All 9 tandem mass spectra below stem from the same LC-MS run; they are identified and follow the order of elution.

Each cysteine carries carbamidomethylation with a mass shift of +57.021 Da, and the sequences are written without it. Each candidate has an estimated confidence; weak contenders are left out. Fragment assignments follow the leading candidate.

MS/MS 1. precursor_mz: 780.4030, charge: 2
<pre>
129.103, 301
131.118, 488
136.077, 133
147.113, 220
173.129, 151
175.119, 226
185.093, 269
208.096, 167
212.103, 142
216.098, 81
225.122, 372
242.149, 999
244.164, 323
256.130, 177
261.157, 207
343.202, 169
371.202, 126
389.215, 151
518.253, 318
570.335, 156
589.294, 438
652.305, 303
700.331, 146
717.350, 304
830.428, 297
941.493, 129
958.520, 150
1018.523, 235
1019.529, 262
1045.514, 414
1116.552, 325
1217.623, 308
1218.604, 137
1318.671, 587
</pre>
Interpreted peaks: 147.113 (y1 +K); 261.157 (y2 +N); 389.215 (y3 +Q); 518.253 (y4 +E); 589.294 (y5 +A); 717.350 (y6 +Q); 830.428 (y7 +L); 1045.514 (y9 +SQ); 1116.552 (y10 +A); 1217.623 (y11 +T); 1318.671 (y12 +T); 242.149 (b2 +LQ); 343.202 (b3 +T); 129.103 (y1-H2O); 371.202 (y3-H2O); 700.331 (y6-NH3); 225.122 (b2-NH3); 216.098 (int. SQ)
Best candidate: LQTTASQLQAEQNK
Confidence: high, 99%
Close rivals: -
Modified residues: none; Calculated mass: 1558.7951 Da; Mass error: -2.3 ppm; Share of listed intensity explained: 63%

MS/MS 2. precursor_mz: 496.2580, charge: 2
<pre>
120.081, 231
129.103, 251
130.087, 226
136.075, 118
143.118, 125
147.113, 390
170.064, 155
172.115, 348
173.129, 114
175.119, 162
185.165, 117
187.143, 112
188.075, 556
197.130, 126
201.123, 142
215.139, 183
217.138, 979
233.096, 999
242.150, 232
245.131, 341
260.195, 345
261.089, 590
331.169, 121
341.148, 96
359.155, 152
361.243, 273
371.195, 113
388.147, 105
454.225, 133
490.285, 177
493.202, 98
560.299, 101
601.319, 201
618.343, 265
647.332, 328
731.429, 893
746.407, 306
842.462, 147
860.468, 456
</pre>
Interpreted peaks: 147.113 (y1 +K); 260.195 (y2 +I); 361.243 (y3 +T); 490.285 (y4 +E); 618.343 (y5 +Q); 731.429 (y6 +L); 860.468 (y7 +E); 261.089 (b2 +ME); 129.103 (y1-H2O); 130.087 (y1-NH3); 601.319 (y5-NH3); 842.462 (y7-H2O); 233.096 (a2); 187.143 (int. TI-CO); 197.130 (int. TI-H2O); 215.139 (int. TI); 242.150 (int. LQ); 359.155 (int. QET)
Best candidate: MELQETIK
Confidence: high, 99%
Close rivals: -
Modified residues: none; Calculated mass: 990.5056 Da; Mass error: -4.2 ppm; Share of listed intensity explained: 56%

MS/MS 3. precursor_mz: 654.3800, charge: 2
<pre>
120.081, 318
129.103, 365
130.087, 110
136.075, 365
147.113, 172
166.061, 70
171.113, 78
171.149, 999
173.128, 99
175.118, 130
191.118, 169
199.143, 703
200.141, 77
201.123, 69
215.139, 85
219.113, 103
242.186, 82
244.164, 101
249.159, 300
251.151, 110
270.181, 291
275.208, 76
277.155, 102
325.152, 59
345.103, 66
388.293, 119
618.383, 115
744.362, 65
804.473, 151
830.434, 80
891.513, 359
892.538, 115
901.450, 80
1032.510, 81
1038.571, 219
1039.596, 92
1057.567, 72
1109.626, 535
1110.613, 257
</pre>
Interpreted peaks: 147.113 (y1 +K); 275.208 (y2 +K); 388.293 (y3 +L); 618.383 (y5 +TE); 804.473 (y7 +SV); 891.513 (y8 +S); 1038.571 (y9 +F); 1109.626 (y10 +A); 199.143 (b2 +VV); 270.181 (b3 +A); 129.103 (y1-H2O); 130.087 (y1-NH3); 171.149 (a2); 242.186 (a3); 171.113 (int. VA); 173.128 (int. VT-CO); 191.118 (int. AF-CO); 201.123 (int. VT); 219.113 (int. AF); 120.081 (immonium F)
Best candidate: VVAFSSVTELKK
Confidence: high, 99%
Close rivals: -
Modified residues: none; Calculated mass: 1306.7497 Da; Mass error: -3.2 ppm; Share of listed intensity explained: 69%

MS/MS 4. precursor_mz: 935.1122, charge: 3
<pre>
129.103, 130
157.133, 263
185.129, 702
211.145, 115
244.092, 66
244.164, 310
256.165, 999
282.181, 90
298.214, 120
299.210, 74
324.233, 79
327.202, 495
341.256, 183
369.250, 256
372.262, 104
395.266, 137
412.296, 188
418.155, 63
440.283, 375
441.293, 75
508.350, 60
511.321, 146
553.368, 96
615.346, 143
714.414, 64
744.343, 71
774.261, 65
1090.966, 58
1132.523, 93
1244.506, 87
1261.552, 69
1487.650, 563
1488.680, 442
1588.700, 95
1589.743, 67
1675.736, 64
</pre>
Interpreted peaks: 244.164 (y2 +PK); 372.262 (y3 +K); 615.346 (y5 +NE); 714.414 (y6 +V); 1132.523 (y9 +CEE); 1261.552 (y10 +E); 1487.650 (y12 +PE); 744.343 (y12++); 1588.700 (y13 +T); 1675.736 (y14 +S); 185.129 (b2 +LA); 256.165 (b3 +A); 369.250 (b4 +L); 440.283 (b5 +A); 553.368 (b6 +L); 129.103 (y1-H2O); 157.133 (a2); 244.092 (int. EN); 327.202 (int. AALA); 418.155 (int. SSEN); 774.261 (int. PEECEE)
Best candidate: LAALALASSENSSTPEECEEVNEKPK
Confidence: high, 99%
Close rivals: -
Modified residues: only the fixed ones; Calculated mass: 2802.3229 Da; Mass error: -2.9 ppm; Share of listed intensity explained: 73%

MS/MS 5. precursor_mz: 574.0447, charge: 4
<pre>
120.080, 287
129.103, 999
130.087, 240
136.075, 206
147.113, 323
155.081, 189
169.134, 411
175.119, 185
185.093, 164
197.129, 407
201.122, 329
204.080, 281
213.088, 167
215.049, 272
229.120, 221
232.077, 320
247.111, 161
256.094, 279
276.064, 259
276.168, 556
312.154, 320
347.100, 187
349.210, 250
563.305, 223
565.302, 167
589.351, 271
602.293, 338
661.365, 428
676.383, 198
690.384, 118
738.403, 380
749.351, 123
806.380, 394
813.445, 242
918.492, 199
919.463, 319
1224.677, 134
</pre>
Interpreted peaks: 147.113 (y1 +K); 349.210 (y3 +TT); 563.305 (y5 +VD); 676.383 (y6 +I); 813.445 (y7 +H); 1224.677 (y11); 661.365 (y12++ +P); 738.403 (y14++ +PG); 232.077 (b2 +AC); 347.100 (b3 +D); 129.103 (y1-H2O); 130.087 (y1-NH3); 204.080 (a2); 312.154 (int. DPV); 120.080 (immonium F)
Best candidate: ACDPVFKPGPPTNVHIVDTTK
Confidence: high, 99%
Close rivals: -
Modified residues: only the fixed ones; Calculated mass: 2292.1573 Da; Mass error: -3.3 ppm; Share of listed intensity explained: 46%

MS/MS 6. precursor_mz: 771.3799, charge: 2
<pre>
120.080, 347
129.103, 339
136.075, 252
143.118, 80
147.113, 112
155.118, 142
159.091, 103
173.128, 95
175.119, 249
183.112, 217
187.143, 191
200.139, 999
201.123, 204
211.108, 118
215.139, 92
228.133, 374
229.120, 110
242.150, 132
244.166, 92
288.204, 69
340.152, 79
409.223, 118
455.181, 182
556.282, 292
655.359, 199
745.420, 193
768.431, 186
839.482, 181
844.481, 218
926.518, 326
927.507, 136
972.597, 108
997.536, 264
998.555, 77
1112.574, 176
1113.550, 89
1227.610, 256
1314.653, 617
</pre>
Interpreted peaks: 175.119 (y1 +R); 409.223 (y3 +FS); 556.282 (y4 +F); 655.359 (y5 +V); 768.431 (y6 +L); 839.482 (y7 +A); 926.518 (y8 +S); 997.536 (y9 +A); 1112.574 (y10 +D); 1227.610 (y11 +D); 1314.653 (y12 +S); 228.133 (b2 +NL); 211.108 (b2-NH3); 200.139 (a2); 173.128 (int. LS-CO); 183.112 (int. LS-H2O); 201.123 (int. LS); 120.080 (immonium F)
Best candidate: NLSDDASALVFFSR
Confidence: high, 99%
Close rivals: -
Modified residues: none; Calculated mass: 1540.7522 Da; Mass error: -4.5 ppm; Share of listed intensity explained: 65%

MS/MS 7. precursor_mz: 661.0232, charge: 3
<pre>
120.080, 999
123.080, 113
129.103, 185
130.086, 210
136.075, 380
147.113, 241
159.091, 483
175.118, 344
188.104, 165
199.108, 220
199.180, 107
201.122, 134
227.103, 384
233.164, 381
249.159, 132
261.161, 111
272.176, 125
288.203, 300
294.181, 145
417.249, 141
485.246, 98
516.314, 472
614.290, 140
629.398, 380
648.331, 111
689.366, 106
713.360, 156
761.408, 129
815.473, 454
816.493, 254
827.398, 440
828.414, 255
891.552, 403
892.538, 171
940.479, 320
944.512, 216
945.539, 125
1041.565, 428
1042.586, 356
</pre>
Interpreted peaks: 175.118 (y1 +R); 288.203 (y2 +L); 417.249 (y3 +E); 516.314 (y4 +V); 629.398 (y5 +I); 815.473 (y6 +W); 944.512 (y7 +E); 1041.565 (y8 +P); 485.246 (b4); 614.290 (b5 +E); 713.360 (b6 +V); 827.398 (b7 +N); 940.479 (b8 +I); 249.159 (a2); 199.108 (int. PE-CO); 227.103 (int. PE); 136.075 (immonium Y); 159.091 (immonium W)
Best candidate: YLAHEVNIPEWIVELR
Confidence: high, 99%
Close rivals: -
Modified residues: none; Calculated mass: 1980.0469 Da; Mass error: +0.4 ppm; Share of listed intensity explained: 53%

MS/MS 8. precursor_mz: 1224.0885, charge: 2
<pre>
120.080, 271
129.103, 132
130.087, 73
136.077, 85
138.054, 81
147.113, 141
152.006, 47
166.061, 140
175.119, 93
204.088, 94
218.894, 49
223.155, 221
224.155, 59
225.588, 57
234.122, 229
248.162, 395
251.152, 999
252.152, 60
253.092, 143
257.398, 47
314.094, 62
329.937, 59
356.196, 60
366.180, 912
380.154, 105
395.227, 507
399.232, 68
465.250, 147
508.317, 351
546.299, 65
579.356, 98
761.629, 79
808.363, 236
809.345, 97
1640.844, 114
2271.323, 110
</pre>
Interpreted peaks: 147.113 (y1 +K); 248.162 (y2 +T); 395.227 (y3 +F); 508.317 (y4 +L); 579.356 (y5 +A); 251.152 (b2 +LH); 366.180 (b3 +D); 465.250 (b4 +V); 808.363 (b7 +NND); 129.103 (y1-H2O); 130.087 (y1-NH3); 223.155 (a2); 253.092 (int. HD); 120.080 (immonium F)
Best candidate: LHDVNNDGFLDEQELEALFTK
Confidence: fairly high, 90%
Close rivals: -
Modified residues: none; Calculated mass: 2446.1652 Da; Mass error: -1.1 ppm; Share of listed intensity explained: 71%

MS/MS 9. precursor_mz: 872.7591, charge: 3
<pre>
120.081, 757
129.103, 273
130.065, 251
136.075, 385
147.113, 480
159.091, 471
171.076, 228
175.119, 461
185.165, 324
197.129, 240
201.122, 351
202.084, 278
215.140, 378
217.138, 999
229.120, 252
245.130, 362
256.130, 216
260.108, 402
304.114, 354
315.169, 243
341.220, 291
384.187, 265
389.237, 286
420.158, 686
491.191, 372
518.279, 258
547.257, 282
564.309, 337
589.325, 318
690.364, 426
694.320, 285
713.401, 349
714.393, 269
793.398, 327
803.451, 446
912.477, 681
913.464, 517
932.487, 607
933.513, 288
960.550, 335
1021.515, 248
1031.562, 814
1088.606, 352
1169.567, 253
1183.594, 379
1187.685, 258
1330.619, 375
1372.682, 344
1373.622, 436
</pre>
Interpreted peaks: 147.113 (y1 +K); 389.237 (y3 +EL); 518.279 (y4 +E); 589.325 (y5 +A); 690.364 (y6 +T); 803.451 (y7 +L); 932.487 (y8 +E); 1031.562 (y9 +V); 913.464 (y17++); 245.130 (b2 +MI); 129.103 (y1-H2O); 217.138 (a2); 256.130 (int. PAS); 384.187 (int. PASQ); 694.320 (int. PASQYF); 120.081 (immonium F); 136.075 (immonium Y)
Best candidate: MIPASQYFSSGETSVVELTAEELK
Confidence: fairly high, 90%
Close rivals: -
Modified residues: none; Calculated mass: 2615.2677 Da; Mass error: -4.7 ppm; Share of listed intensity explained: 41%

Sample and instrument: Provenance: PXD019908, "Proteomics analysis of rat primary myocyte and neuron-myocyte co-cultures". The sample was obtained from Rattus norvegicus. The study asks how sympathetic neurons affect cardiomyocyte network dynamics and conduction, using neonatal rat cardiomyocyte monocultures and sympathetic stellate neuron–cardiomyocyte co-cultures. Label-free proteomics compared co-cultures with myocyte monocultures. Only the co-culture runs are in this set. Proteins were cut into peptides with trypsin. Measurements were performed with Q Exactive as the instrument.